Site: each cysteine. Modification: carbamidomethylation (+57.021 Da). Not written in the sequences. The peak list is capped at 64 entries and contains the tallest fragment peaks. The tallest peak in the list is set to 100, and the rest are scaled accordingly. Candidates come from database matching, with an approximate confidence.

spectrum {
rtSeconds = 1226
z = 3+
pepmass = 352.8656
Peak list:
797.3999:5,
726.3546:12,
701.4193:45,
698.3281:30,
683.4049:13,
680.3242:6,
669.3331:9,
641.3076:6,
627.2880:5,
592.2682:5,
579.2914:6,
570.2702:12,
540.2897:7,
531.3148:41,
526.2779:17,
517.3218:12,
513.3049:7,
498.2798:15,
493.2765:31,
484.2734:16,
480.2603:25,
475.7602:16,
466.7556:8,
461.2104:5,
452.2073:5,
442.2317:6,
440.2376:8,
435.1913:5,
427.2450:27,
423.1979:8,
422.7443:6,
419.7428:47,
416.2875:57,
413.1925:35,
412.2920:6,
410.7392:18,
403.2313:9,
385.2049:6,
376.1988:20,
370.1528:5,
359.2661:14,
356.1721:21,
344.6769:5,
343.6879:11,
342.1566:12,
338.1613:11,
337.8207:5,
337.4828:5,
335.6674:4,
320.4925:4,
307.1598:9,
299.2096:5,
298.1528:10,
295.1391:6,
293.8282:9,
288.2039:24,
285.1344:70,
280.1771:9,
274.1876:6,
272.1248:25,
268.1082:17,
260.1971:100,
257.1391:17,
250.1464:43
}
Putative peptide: AFHGIDGVIK
Confidence: high
Close rivals: none close
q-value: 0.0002 | Taxon: Myxococcus xanthus | Residues the ladder does not order: I9-K10
Identified fragments: 257.1391 -> int(FH-28), 260.1971 -> y2, 272.1248 -> int(DGV), 285.1344 -> int(FH), 338.1613 -> b3-18, 342.1566 -> int(FHG), 356.1721 -> b3, 359.2661 -> y3, 410.7392 -> y8-18^2, 413.1925 -> b4, 416.2875 -> y4, 419.7428 -> y8^2, 423.1979 -> int(HGID), 484.2734 -> y9-18^2, 493.2765 -> y9^2, 498.2798 -> a5, 513.3049 -> y5-18, 526.2779 -> b5, 531.3148 -> y5, 641.3076 -> b6, 683.4049 -> y7-18, 698.3281 -> b7, 701.4193 -> y7, 797.3999 -> b8

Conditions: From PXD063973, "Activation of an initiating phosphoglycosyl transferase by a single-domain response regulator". This one is from Myxococcus xanthus DK 1622. Recorded for this sample: strain: DK1622 background; material: cells. Protease for the digest: trypsin. These are HCD spectra acquired on Orbitrap Exploris 480.